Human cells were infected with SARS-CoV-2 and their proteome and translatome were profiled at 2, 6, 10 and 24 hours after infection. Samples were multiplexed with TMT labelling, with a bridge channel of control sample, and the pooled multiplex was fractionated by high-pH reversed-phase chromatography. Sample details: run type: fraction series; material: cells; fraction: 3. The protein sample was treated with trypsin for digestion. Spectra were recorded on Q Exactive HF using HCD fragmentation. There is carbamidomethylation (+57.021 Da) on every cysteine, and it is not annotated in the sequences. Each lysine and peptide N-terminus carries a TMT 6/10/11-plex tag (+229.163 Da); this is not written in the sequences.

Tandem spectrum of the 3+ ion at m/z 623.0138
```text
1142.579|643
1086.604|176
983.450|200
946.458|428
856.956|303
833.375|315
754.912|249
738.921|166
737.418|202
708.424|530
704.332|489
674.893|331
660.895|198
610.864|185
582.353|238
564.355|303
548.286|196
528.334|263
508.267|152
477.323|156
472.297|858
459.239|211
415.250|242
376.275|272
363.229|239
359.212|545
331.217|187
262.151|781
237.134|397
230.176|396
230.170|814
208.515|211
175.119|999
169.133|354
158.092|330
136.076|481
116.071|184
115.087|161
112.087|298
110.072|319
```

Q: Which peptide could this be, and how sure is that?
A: ELPRPVLEGQQSER, firm, 99%

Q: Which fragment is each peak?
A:
175.12	y1+
472.30	b2+
230.17	tag ion
1142.58	y10+
359.21	b1+
708.42	b4-NH3+
704.33	y6+
946.46	y8+
674.89	b10++
158.09	y1-NH3+
833.38	y7+
112.09	R-NH3 immonium
754.91	y13++
363.23	b4++
582.35	b8++
331.22	a1+
610.86	b9++
738.92	b11++

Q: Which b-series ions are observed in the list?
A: b1, b2, b4, b8, b9, b10 and b11.